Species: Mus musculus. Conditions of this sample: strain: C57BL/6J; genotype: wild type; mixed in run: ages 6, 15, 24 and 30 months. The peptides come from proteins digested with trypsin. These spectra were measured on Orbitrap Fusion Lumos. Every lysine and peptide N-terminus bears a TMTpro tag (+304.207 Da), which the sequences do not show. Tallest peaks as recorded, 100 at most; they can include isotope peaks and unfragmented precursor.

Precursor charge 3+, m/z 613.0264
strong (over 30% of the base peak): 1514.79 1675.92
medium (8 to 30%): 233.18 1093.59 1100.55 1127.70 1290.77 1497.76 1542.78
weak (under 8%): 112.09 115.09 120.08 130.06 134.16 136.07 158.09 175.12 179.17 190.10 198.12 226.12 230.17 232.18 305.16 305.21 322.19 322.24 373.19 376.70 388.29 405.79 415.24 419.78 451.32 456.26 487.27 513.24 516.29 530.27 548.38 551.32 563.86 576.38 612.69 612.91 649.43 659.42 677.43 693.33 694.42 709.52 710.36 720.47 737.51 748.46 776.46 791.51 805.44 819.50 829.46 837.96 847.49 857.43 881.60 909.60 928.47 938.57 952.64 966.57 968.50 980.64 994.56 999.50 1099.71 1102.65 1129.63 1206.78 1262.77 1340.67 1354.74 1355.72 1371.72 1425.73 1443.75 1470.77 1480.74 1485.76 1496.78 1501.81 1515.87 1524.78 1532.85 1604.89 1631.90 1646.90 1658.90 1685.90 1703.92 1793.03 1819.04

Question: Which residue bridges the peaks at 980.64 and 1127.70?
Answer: Difference 147.06, in line with phenylalanine (F) (residue mass 147.07).

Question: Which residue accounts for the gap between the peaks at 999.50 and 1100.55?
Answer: Observed 101.05, residue mass 101.05, matched to threonine (T).

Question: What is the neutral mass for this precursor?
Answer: The calculation (m/z − 1.00728) × 3 returns 1836.057 Da.

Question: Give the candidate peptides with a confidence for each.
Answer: KTAAFYPQFR (high)

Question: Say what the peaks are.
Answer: imm. R-NH3 (112.09) | imm. F (120.08) | reporter ion (134.16) | imm. Y (136.07) | y1-NH3 (158.09) | y1 (175.12) | y2-NH3 (305.16) | cleaved tag (305.21) | y2 (322.19) | internal PQF (373.19) | b2^2 (419.78) | y4-NH3 (530.27) | y5-NH3 (693.33) | b7^2 (694.42) | a1 (709.52) | y5 (710.36) | b1 (737.51) | y6 (857.43) | a3 (881.60) | b3 (909.60) | y7 (928.47) | a4 (952.64) | b4 (980.64) | y8 (999.50) | a5 (1099.71) | y9 (1100.55) | b5 (1127.70) | a6 (1262.77) | b6 (1290.77) | b8 (1515.87)

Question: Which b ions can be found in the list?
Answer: b1, b2, b3, b4, b5, b6, b7 and b8.

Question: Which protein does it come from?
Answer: Seminal vesicle secretory protein 3A (Svs3a, F2Z472), residues 206 to 215 (other genes whose proteins hold it: 1).

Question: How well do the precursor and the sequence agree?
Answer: Theoretical m/z 613.0254; mass error +1.7 ppm.